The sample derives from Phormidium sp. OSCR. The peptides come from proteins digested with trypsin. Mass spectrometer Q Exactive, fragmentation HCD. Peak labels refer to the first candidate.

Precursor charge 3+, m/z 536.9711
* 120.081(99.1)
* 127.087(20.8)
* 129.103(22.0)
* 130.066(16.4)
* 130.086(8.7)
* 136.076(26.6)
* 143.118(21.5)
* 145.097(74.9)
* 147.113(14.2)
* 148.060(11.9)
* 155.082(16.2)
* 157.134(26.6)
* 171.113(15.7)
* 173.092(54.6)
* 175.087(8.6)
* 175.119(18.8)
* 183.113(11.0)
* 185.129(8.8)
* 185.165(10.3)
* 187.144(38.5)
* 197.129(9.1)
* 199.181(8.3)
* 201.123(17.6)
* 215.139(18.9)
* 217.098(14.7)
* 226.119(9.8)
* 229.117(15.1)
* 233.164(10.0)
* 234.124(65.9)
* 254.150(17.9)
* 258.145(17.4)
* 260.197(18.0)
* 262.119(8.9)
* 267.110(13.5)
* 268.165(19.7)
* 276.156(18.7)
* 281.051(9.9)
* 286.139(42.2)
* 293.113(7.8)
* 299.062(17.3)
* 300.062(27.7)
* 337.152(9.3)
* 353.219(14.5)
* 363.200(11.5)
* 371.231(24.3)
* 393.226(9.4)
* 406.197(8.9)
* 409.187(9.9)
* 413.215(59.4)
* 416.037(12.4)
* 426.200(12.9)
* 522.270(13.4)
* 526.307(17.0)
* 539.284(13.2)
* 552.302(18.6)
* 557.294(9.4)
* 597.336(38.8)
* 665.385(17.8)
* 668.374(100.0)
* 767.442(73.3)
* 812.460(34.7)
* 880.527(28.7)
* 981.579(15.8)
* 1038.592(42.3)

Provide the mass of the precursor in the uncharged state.
Mass (neutral) 1607.891 Da, computed as (m/z − 1.00728) × 3.

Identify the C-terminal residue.
The residue is lysine (K).

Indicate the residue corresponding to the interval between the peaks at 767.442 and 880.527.
Peak-to-peak difference 113.085; matches leucine or isoleucine (L/I), residue mass 113.084.

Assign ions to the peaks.
147.113 y1, 276.156 y2, 413.215 y3, 597.336 y5, 668.374 y6, 767.442 y7, 880.527 y8, 981.579 y9, 1038.592 y10, 173.092 b2, 129.103 y1-H2O, 130.086 y1-NH3, 258.145 y2-H2O, 155.082 b2-H2O, 268.165 b3-H2O, 145.097 a2, 143.118 internal GL-CO, 157.134 internal AI-CO, 171.113 internal GL, 185.129 internal AI, 187.144 internal TL-CO, 197.129 internal TL-H2O, 201.123 internal LD-CO, 215.139 internal TL, 229.117 internal LD, 267.110 internal HE, 286.139 internal LDG, 371.231 internal GTLV, 393.226 internal AAIH

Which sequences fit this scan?
ATLDGLGTLVAAIHEK (confident, 99%)